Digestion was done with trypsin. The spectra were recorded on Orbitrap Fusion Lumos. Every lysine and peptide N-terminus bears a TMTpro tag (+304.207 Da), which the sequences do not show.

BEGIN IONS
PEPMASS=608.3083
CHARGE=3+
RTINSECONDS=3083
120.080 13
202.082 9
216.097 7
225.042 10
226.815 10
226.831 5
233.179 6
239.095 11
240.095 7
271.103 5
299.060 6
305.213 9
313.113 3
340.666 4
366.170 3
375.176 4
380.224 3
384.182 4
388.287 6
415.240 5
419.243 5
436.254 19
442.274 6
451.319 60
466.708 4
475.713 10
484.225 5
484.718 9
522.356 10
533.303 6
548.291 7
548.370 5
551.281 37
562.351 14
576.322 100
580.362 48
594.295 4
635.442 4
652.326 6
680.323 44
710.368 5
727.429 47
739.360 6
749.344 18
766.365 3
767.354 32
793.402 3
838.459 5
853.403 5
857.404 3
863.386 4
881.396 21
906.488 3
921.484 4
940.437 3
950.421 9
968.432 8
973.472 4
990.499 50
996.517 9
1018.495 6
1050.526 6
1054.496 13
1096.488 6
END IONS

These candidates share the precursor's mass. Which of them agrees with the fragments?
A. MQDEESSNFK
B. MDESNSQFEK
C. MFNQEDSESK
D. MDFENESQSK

B

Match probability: 0.99
Fragment annotation: 120.080 Imm-F; 202.082 int. SN; 216.097 int. SQ; 305.213 whole tag; 419.243 y4-H2O++; 436.254 b1; 451.319 y1; 551.281 b2; 562.351 y2-H2O; 580.362 y2; 652.326 a3; 680.323 b3; 727.429 y3; 739.360 a4; 749.344 b4-H2O; 767.354 b4; 838.459 y4-NH3; 853.403 a5; 863.386 b5-H2O; 881.396 b5; 940.437 a6; 950.421 b6-H2O; 968.432 b6; 1096.488 b7